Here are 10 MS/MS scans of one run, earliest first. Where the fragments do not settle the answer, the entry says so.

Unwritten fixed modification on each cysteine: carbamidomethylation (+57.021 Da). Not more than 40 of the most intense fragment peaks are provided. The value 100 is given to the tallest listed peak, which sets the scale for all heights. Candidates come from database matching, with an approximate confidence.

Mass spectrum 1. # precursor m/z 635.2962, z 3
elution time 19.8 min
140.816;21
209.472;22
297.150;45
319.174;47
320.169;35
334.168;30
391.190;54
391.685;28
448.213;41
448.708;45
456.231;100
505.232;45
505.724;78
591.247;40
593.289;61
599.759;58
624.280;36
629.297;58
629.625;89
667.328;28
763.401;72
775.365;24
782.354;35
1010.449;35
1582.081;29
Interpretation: RGTQSHN(+0.98)NNMGLHHSGR (65%); else RGTQSHNNN(+0.98)MGLHHSGR (25%); else RGTQSHNN(+0.98)NMGLHHSGR (5%)
Annotated peaks (top candidate): 297.150 (y_5(2+)), 319.174 (y_3), 334.168 (b_6(2+)), 391.685 (b_7(2+)), 448.708 (b_8(2+)), 456.231 (y_4), 505.724 (b_9(2+)), 591.247 (b_11-NH3(2+)), 593.289 (y_5), 599.759 (b_11(2+)), 629.297 (parent-H2O(3+)), 629.625 (parent-NH3(3+)), 667.328 (b_6), 763.401 (y_7), 782.354 (b_7), 1010.449 (b_9)

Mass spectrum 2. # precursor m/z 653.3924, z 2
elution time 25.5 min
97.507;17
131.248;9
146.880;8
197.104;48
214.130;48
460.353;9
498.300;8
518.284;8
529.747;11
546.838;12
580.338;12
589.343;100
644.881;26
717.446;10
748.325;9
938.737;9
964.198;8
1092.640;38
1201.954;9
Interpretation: GRPPPVIGQTRK (75%)
Annotated peaks: 197.104 (b_2-NH3), 214.130 (b_2), 498.300 (y_9(2+)), 546.838 (y_10(2+)), 580.338 (b_11(2+)), 589.343 (y_5), 644.881 (parent-NH3(2+)), 717.446 (b_7), 1092.640 (y_10)

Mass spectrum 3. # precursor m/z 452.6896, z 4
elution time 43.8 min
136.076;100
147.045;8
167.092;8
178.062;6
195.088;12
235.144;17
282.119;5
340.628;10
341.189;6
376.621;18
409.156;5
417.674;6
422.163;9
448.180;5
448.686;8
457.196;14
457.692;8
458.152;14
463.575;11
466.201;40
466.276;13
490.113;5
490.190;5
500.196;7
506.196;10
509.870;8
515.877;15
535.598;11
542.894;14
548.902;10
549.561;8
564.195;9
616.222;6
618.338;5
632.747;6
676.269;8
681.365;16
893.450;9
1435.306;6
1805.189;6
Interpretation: YVGHSMSDPDSQYRK with a calcium ion in place of two protons (+37.947 Da) (unlocalised) (90%)
Annotated peaks: 136.076 (imm Y), 167.092 (int GH-CO), 195.088 (int GH), 235.144 (a_2), 282.119 (int GHS), 341.189 (y_5(2+)), 409.156 (y_6-NH3(2+)), 417.674 (y_6(2+)), 422.163 (y_10(3+)), 448.180 (parent-H2O(4+)), 457.196 (y_7-H2O(2+)), 457.692 (y_7-NH3(2+)), 466.201 (y_7(2+)), 466.276 (y_3), 515.877 (y_13(3+)), 548.902 (y_14(3+)), 564.195 (b_10(2+)), 632.747 (y_10(2+)), 676.269 (y_11(2+)), 681.365 (y_5)

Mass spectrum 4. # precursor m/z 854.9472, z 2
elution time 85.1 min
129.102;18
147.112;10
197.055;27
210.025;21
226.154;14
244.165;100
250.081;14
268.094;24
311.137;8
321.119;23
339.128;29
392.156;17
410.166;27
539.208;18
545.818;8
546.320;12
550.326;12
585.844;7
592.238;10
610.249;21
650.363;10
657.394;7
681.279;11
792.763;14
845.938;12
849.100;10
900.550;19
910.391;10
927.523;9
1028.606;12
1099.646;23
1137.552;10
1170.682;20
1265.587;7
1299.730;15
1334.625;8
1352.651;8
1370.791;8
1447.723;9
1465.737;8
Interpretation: no peptide assigned

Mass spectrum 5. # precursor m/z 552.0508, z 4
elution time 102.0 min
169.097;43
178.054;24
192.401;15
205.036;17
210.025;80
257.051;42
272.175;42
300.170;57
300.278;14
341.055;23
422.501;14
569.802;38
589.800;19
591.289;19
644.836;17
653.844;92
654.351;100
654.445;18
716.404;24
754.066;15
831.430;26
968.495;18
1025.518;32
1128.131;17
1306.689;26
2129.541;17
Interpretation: IWLGGTASIPALGHDARPSTGK (90%)
Molecular formula: C98H157N29O29
Intensity explained: 63%
Annotated peaks: 169.097 (int PA), 272.175 (a_2), 300.170 (b_2), 569.802 (y_11(2+)), 591.289 (int PALGHD), 644.836 (y_13-H2O(2+)), 653.844 (y_13(2+)), 654.351 (y_13(2+)+i), 716.404 (y_7), 831.430 (y_8), 968.495 (y_9), 1025.518 (y_10), 1306.689 (y_13)

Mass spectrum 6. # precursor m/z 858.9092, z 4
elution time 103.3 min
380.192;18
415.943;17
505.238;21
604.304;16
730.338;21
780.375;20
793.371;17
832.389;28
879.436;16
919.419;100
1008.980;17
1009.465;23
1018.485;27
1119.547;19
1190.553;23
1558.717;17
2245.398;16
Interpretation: AIAKHNSDALDCYVWSNAPQATVSNNVDNTR at M+1 (85%)
Molecular formula: C144H223N45O51S
Intensity explained: 69%
Annotated peaks: 505.238 (y_4), 604.304 (y_5), 730.338 (b_13(2+)), 832.389 (y_7), 919.419 (y_8), 1008.980 (b_18(2+)), 1018.485 (y_9), 1119.547 (y_10), 1190.553 (y_11), 1558.717 (b_14)

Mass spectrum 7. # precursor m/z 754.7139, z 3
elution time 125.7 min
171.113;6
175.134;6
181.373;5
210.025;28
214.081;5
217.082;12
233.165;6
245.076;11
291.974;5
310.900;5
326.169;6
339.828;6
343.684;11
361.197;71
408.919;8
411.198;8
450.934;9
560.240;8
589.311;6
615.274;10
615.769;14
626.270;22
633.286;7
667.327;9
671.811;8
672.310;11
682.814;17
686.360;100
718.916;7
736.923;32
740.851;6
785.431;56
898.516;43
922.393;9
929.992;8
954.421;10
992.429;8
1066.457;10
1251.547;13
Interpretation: VSSHPAGGGN(+0.98)GGSANLLVPLDWR (75%)
Annotated peaks: 326.169 (int PLD), 343.684 (y_5(2+)), 361.197 (y_2), 411.198 (b_4), 560.240 (b_14-H2O(2+)), 589.311 (y_4), 626.270 (b_15(2+)), 682.814 (b_16(2+)), 686.360 (y_5), 785.431 (y_6), 898.516 (y_7), 922.393 (b_11), 1066.457 (b_13), 1251.547 (b_15)

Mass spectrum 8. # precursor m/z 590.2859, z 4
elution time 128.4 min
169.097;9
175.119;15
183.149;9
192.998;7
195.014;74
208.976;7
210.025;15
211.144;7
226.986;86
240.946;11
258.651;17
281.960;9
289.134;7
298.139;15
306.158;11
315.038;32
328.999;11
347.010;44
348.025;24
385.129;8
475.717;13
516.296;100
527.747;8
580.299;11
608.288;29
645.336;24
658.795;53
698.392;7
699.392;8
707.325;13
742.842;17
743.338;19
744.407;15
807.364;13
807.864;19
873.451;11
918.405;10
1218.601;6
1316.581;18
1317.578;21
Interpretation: CSHLVRWDFDPAEVEPIMR at M+1 (99%)
Molecular formula: C104H157N29O30S2
Intensity explained: 48%
Annotated peaks: 175.119 (y_1), 258.651 (y_4(2+)), 289.134 (y_2-NH3), 298.139 (int PAE), 306.158 (y_2), 385.129 (b_3), 516.296 (y_4), 527.747 (b_8(2+)), 645.336 (y_5), 658.795 (b_10(2+)), 707.325 (b_11(2+)), 742.842 (b_12(2+)), 743.338 (b_12(2+)+i), 744.407 (y_6), 807.364 (b_13(2+)), 807.864 (b_13(2+)+i), 873.451 (y_7), 1316.581 (b_10), 1317.578 (b_10+i)

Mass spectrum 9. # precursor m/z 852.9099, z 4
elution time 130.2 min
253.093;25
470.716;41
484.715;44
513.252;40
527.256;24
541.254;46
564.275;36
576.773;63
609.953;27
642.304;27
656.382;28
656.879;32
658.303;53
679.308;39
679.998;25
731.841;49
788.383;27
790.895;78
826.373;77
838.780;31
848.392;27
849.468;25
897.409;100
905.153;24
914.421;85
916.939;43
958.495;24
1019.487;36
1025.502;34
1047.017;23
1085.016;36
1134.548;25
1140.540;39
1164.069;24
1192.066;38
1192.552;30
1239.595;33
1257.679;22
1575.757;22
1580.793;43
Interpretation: AGDTDSRQHLAYFLHDPLMVDKAFDEYPR at M+1 (99%)
Molecular formula: C152H223N41O47S
Intensity explained: 82%
Annotated peaks: 253.093 (int HD), 484.715 (b_9(2+)), 513.252 (y_8(2+)), 541.254 (b_10(2+)), 564.275 (y_4), 576.773 (b_11(2+)), 609.953 (b_16(3+)), 642.304 (b_17(3+)), 658.303 (b_12(2+)), 679.308 (y_5), 679.998 (b_18(3+)), 731.841 (b_13(2+)), 788.383 (b_14(2+)), 790.895 (y_13(2+)), 826.373 (y_6), 848.392 (y_14(2+)), 897.409 (y_7), 914.421 (b_16(2+)), 916.939 (y_15(2+)), 1019.487 (b_18(2+)), 1025.502 (y_8), 1047.017 (y_17(2+)), 1085.016 (b_19(2+)), 1134.548 (b_20(2+)), 1140.540 (y_9), 1164.069 (y_19(2+)), 1192.066 (b_21(2+)), 1239.595 (y_10), 1575.757 (b_14), 1580.793 (y_13)

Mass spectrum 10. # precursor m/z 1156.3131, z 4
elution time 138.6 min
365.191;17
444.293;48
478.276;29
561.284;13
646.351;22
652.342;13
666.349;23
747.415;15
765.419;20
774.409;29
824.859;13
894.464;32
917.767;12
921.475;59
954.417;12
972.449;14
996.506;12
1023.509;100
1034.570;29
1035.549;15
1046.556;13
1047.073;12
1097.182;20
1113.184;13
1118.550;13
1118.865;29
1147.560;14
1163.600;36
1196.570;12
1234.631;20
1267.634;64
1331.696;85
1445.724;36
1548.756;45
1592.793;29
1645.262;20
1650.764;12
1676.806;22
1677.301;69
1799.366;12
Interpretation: HNLISSLEEPFPCPAEADKSLYHDYLFNPAEIFQSDGLVR at M+3 (85%)
Molecular formula: C209H308N52O65S
Intensity explained: 73%
Taxon: Trypanosoma cruzi
Annotated peaks: 365.191 (b_3), 444.293 (y_4), 478.276 (b_4), 646.351 (y_6), 652.342 (b_6), 666.349 (y_12(2+)), 747.415 (b_7-H2O), 765.419 (b_7), 774.409 (y_7), 894.464 (b_8), 917.767 (b_24(3+)), 921.475 (y_8), 1023.509 (b_9), 1034.570 (y_9), 1163.600 (y_10), 1234.631 (y_11), 1267.634 (b_11), 1331.696 (y_12), 1445.724 (y_13), 1592.793 (y_14), 1676.806 (y_29(2+)), 1677.301 (y_29(2+)+i)

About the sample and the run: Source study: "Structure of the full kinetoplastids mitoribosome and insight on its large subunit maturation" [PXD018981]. Organisms in this study: Leishmania tarentolae and Trypanosoma cruzi cruzi. Protein cleavage by trypsin. Mass spectrometer: Q Exactive.